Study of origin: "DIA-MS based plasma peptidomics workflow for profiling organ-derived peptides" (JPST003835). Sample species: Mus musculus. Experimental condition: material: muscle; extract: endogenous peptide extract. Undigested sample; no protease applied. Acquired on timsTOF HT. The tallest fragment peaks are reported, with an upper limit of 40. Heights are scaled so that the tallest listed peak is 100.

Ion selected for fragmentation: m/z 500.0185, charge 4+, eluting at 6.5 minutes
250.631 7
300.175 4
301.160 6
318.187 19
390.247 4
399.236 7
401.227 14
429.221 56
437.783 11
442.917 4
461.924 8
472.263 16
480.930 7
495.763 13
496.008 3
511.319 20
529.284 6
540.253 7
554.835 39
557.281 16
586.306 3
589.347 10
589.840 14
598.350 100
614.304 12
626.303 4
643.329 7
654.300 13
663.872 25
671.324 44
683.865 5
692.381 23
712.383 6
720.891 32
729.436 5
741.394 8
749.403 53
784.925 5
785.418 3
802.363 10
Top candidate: RGSQAGGGMSSFKTRVKSR [0.99]
Calculated monoisotopic mass: 1996.0385 Da
Source protein: Seminal vesicle secretory protein 5 (Svs5, P30933)
Residues: 101-119
Order not fixed by the main ion series: R1-S3, T14-V16, K17-R19
Annotation: 598.35 [y10 2+] | 429.22 [b4] | 749.40 [y14 2+] | 671.32 [b8] | 554.84 [y9 2+] | 720.89 [y13 2+] | 663.87 [y11 2+] | 692.38 [y12 2+] | 511.32 [y8 2+] | 557.28 [b6] | 401.23 [a4] | 589.84 [y10-NH3 2+] | 654.30 [b8-NH3] | 495.76 [parent-NH3 4+] | 614.30 [b7] | 437.78 [y7 2+] | 589.35 [y10-H2O 2+] | 802.36 [b9] | 461.92 [y12 3+] | 540.25 [b6-NH3] | 399.24 [y10 3+] | 643.33 [a8] | 250.63 [b5 2+] | 480.93 [y13 3+] | 529.28 [a6] | 712.38 [y13-NH3 2+] | 301.16 [b3] | 729.44 [y6-NH3] | 784.93 [y15 2+] | 683.87 [y12-NH3 2+] | 626.30 [b13 2+] | 390.25 [y3] | 442.92 [y11 3+] | 586.31 [a7]